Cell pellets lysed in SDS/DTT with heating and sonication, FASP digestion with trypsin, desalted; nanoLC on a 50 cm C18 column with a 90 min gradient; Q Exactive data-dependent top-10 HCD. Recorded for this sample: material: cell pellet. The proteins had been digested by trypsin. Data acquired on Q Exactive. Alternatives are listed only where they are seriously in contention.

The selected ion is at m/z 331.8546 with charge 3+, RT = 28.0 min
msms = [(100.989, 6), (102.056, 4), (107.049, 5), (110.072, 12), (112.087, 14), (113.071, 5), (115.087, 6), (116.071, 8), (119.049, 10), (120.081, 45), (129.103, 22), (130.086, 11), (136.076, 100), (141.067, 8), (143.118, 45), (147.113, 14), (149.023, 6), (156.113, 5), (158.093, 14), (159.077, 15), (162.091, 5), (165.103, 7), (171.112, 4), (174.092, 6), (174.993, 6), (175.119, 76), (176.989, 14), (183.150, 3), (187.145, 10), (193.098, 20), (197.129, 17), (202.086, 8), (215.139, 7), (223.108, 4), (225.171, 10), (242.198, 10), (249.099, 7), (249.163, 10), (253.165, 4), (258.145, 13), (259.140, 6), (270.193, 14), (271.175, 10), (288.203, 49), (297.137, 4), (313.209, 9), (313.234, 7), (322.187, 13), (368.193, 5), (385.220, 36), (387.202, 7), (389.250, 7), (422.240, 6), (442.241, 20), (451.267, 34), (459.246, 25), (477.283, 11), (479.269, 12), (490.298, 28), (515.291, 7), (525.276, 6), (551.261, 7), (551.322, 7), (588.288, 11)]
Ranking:
1. RLDGTYIR | 0.99
Elemental formula: C43H72N14O13 | Calculated mass: 992.5403 Da | Precursor error: +1.6 ppm | Share of listed intensity explained: 44% | Bonds covered: 6 of 7 | Neutral mass: 992.542 Da | Residues the ladder does not order: R1-L2
Fragment matches: 136.076: imm Y | 175.119: y1+ | 288.203: y2+ | 385.220: b3+ | 451.267: y3+ | 442.241: b4+ | 159.077: int. GT | 158.093: y1-NH3+ | 112.087: imm R-NH3 | 270.193: b2+ | 242.198: a2+ | 271.175: y2-NH3+ | 141.067: int. GT-H2O | 525.276: b5-H2O+ | 368.193: b3-NH3+ | 253.165: b2-NH3+